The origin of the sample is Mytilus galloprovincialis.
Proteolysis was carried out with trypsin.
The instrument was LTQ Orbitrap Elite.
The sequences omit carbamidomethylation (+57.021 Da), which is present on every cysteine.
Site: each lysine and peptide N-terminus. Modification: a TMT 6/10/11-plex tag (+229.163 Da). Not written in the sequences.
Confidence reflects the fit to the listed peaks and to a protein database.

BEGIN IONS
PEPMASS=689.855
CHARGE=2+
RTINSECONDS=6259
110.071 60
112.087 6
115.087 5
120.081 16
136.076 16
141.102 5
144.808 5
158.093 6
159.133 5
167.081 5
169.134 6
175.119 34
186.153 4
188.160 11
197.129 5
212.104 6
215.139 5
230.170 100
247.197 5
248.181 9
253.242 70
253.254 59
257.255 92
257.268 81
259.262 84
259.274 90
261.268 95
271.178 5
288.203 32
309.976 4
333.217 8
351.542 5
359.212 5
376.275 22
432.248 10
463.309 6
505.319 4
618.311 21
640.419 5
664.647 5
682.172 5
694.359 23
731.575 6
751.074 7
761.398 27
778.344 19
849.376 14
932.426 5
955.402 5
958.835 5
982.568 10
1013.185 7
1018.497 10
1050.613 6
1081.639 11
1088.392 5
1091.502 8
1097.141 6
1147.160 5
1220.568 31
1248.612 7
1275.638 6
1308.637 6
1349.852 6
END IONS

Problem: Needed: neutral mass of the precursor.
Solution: M = (m/z − 1.00728) × 2 = 1377.695 Da.

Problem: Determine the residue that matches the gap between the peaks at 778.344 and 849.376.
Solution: The interval measures 71.032 and matches alanine (A), residue mass 71.037.

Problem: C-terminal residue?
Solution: Arginine, i.e. R.

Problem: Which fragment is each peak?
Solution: 230.17 -> intact tag; 175.12 -> y1; 288.20 -> y2; 761.40 -> y6; 618.31 -> b4; 778.34 -> b5; 849.38 -> b6; 1018.50 -> y9; 432.25 -> b2; 1091.50 -> b8; 333.22 -> a1; 112.09 -> imm R-NH3; 158.09 -> y1-NH3; 271.18 -> y2-NH3

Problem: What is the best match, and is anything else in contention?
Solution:
* MAADCAIELR, probability 99%